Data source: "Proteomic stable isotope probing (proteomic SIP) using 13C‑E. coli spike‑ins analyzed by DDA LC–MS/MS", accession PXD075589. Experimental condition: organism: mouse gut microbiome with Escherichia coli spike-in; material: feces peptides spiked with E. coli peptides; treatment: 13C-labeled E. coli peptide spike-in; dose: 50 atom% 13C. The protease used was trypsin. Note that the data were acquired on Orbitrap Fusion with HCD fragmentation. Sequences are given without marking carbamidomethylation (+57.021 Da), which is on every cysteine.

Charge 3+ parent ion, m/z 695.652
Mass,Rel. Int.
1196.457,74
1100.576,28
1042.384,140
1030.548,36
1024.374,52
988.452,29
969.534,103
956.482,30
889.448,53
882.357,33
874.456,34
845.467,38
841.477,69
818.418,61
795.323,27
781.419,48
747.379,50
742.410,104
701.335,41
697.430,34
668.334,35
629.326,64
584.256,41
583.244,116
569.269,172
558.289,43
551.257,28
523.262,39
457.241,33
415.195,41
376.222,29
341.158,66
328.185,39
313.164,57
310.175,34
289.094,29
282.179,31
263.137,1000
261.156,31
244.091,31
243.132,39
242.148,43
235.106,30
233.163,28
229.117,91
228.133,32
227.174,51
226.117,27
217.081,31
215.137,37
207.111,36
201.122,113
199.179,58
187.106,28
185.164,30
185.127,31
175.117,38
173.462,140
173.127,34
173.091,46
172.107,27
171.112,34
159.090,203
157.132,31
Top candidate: DQTHTPDSCPGWLDVLPF 0.90
PTMs: only the fixed ones
Formula: C93H133N23O30S
Calculated monoisotopic mass: 2083.9309 Da
Specificity: one end was not made by the enzyme
Residues whose order the peaks leave open: D1-Q2, T3-T5, P6-D7, P10-G11, W12-V15, P17-F18
Fragment assignments: 263.137 [y2]; 376.222 [y3]; 244.091 [b2]; 583.244 [b5]; 795.323 [b7]; 882.357 [b8]; 1042.384 [b9]; 1196.457 [b11]; 1024.374 [b9-18]; 328.185 [internal-LDV]; 341.158 [internal-PGW]; 415.195 [internal-WLD]; 569.269 [internal-PGWLD]; 668.334 [internal-PGWLDV]; 159.090 [Imm-W]